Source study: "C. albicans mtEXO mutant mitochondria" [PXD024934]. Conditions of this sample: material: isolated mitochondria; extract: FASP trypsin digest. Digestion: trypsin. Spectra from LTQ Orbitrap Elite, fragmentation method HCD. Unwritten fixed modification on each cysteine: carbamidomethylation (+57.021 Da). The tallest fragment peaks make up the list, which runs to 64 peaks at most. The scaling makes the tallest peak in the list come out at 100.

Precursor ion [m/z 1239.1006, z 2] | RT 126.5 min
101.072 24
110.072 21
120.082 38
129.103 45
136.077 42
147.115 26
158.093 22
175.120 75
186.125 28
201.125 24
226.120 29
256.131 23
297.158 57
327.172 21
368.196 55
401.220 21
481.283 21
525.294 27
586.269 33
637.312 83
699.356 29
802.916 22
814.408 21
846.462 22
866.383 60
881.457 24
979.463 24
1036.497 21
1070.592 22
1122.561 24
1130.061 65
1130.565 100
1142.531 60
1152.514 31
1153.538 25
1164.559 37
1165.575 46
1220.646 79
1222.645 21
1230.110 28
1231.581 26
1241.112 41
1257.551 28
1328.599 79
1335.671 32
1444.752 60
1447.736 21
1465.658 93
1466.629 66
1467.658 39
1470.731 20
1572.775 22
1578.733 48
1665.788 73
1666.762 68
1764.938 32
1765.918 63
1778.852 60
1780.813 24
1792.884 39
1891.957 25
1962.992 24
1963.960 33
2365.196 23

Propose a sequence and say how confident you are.
MSPAQALLSLHADYIGGDNANYR, probability 0.99

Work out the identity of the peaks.
175.120: y1, 637.312: y5, 866.383: y8, 979.463: y9, 1142.531: y10, 1257.551: y11, 1328.599: y12, 1465.658: y13, 1578.733: y14, 1665.788: y15, 1778.852: y16, 1891.957: y17, 1962.992: y18, 1130.061: y21(2+), 586.269: b6, 699.356: b7, 1220.646: b12, 1335.671: b13, 158.093: y1-NH3, 1164.559: y22-H2O(2+), 881.457: b9-H2O, 1230.110: p-H2O(2+), 201.125: int(LS), 256.131: int(SPA), 297.158: int(PAQ), 368.196: int(PAQA), 481.283: int(PAQAL), 101.072: Imm-Q, 110.072: Imm-H, 136.077: Imm-Y, 1130.565: y21(2+) isotope

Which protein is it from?
1,3-beta-glucan synthase (GSC1, A0A1D8PCT0), residues 200 to 222.

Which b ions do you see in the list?
b6, b7, b12 and b13.

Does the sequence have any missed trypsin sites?
The peptide contains none.